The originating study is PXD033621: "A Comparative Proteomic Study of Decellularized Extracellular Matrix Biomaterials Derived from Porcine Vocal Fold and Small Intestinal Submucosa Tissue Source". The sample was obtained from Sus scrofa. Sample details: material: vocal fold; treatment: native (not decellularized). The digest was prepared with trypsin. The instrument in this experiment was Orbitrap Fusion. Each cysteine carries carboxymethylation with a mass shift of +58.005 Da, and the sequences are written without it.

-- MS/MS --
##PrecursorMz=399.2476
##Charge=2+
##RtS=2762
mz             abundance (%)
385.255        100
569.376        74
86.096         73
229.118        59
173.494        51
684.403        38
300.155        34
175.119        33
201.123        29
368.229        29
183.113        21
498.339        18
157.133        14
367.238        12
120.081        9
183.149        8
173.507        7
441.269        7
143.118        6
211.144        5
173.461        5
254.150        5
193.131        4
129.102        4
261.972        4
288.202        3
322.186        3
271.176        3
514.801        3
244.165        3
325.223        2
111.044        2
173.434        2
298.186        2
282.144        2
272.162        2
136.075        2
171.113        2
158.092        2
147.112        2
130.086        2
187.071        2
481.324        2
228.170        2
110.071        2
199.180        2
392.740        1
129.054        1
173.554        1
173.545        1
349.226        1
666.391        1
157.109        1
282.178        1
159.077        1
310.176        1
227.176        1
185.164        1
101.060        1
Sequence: LDAIPIR
Assignment confidence: 0.99
Modified residues: none
Elemental formula: C36H64N10O10
Matched intensity: 73%
Backbone bonds with an ion: 6 of 6
Observed mass: 796.481 Da
Order not shown by the fragments: none
Marked peaks: y3 385.255 | y5 569.376 | imm(L/I) 86.096 | b2 229.118 | y6 684.403 | b3 300.155 | y1 175.119 | a2 201.123 | y3-NH3 368.229 | y4 498.339 | internal IP-CO 183.149 | internal IP 211.144 | y2 288.202 | y2-NH3 271.176 | b3-H2O 282.144 | a3 272.162 | y1-NH3 158.092 | internal DA 187.071 | y6-H2O 666.391 | y1-H2O 157.109 | internal DA-CO 159.077